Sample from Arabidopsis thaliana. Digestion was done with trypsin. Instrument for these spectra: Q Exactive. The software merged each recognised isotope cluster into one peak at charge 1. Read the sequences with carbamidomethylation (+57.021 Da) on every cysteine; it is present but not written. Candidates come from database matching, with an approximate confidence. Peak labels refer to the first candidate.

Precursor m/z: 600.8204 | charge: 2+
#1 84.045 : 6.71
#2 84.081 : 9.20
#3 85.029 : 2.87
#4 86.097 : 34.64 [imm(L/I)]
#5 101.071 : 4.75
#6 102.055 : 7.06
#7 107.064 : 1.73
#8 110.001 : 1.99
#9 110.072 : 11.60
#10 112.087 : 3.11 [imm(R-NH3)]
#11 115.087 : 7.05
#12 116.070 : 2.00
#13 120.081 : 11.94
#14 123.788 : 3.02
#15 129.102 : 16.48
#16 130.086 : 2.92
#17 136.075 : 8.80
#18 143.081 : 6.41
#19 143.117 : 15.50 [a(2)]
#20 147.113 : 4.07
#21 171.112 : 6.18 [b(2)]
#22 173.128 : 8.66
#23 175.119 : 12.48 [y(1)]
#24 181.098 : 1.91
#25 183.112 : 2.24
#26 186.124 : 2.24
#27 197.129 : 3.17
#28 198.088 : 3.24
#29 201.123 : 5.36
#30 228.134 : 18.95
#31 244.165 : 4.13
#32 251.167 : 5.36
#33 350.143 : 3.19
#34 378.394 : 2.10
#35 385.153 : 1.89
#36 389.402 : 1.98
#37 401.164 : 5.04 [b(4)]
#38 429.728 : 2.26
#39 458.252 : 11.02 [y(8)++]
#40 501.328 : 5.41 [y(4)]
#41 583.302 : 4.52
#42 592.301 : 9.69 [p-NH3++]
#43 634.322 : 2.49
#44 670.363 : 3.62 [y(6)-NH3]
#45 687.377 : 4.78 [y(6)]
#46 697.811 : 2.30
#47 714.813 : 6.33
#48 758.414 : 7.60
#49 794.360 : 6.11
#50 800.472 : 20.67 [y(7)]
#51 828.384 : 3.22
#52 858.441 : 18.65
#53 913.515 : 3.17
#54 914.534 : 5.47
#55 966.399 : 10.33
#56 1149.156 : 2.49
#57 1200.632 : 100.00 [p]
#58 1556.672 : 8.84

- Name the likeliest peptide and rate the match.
  GLDDIADIRGR (confident)

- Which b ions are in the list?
  b2 and b4.